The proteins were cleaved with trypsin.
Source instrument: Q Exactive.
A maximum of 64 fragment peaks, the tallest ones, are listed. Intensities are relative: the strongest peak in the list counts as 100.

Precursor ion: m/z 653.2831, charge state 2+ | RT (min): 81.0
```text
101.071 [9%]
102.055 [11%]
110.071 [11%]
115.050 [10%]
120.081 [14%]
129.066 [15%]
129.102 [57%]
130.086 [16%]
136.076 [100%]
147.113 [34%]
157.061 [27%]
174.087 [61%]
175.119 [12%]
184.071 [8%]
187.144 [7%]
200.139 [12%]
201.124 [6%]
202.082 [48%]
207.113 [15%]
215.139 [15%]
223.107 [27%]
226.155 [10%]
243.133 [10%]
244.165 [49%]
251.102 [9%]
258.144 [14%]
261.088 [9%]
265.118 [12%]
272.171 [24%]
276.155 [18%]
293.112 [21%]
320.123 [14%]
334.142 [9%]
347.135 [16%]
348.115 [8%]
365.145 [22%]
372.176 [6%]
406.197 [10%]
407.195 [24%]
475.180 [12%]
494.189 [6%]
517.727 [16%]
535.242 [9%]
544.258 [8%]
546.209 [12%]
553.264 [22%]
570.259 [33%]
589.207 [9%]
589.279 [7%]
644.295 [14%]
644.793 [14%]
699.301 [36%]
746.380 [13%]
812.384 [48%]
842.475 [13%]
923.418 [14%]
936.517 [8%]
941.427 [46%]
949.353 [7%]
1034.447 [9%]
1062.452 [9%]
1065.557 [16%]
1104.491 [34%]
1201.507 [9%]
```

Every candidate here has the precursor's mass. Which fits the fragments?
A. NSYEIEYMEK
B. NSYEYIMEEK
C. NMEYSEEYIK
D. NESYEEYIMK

A; NSYEIEYMEK. Tally of matched b and y ions: 11 for A, 8 for B, 1 for C and 3 for D.

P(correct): 0.90
Interpreted peaks:
Imm-Y 136.076
a2 174.087
y1-18 129.102
b2 202.082
y6 812.384
y7 941.427
y5 699.301
y1 147.113
y8 1104.491
y4 570.259
internal-SY-28 223.107
y3 407.195
b3 365.145
internal-YE 293.112
y2 276.155
b3-18 347.135
y1-17 130.086
internal-EI-28 215.139
y2-18 258.144
y7-18 923.418
internal-YE-28 265.118
Imm-E 102.055
internal-EI 243.133
internal-YEI 406.197
internal-SY 251.102
internal-ME 261.088
internal-YEIE 535.242
b2-18 184.071
b3-17 348.115
internal-EIE 372.176
b4 494.189